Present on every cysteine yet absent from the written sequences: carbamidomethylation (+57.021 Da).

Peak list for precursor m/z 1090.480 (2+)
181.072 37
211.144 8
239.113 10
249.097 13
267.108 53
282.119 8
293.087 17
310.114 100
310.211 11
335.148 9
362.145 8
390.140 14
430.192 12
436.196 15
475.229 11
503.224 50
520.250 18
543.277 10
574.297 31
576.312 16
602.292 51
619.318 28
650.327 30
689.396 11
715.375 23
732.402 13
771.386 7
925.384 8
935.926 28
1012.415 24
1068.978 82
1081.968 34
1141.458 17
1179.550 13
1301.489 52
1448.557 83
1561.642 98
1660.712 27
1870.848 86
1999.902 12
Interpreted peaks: 335.148 [y2 +CR], 436.196 [y3 +T], 650.327 [y5 +TL], 925.384 [y7 +CD], 1012.415 [y8 +S], 1141.458 [y9 +E], 1301.489 [y10 +C], 1448.557 [y11 +F], 1561.642 [y12 +L], 1660.712 [y13 +V], 1870.848 [y15 +PL], 935.926 [y15^2+], 1999.902 [y16 +E], 181.072 [b1 +[Carbamyl]-H], 310.114 [b2 +E], 520.250 [b4 +PL], 619.318 [b5 +V], 732.402 [b6 +L], 282.119 [a2], 1081.968 [prec-NH3^2+], 211.144 [internal PL], 310.211 [internal PLV]
Peptide: [Carbamyl]-HEPLVLFCESCDTLTCR (prob. 99%)
Calculated monoisotopic mass: 2178.9496 Da | Cleavages seen: 12 of 16 | Species: Homo sapiens

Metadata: Origin (species): Homo sapiens. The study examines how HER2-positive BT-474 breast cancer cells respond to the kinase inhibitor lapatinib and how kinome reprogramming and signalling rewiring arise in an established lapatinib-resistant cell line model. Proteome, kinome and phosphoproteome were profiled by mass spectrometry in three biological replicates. Experimental condition: strain: BT-474; material: cultured breast cancer cells; extract: full proteome, hydrophilic strong anion exchange fractionation; fraction: 13. The enzyme used for digestion was trypsin. How were the ions fragmented? By HCD.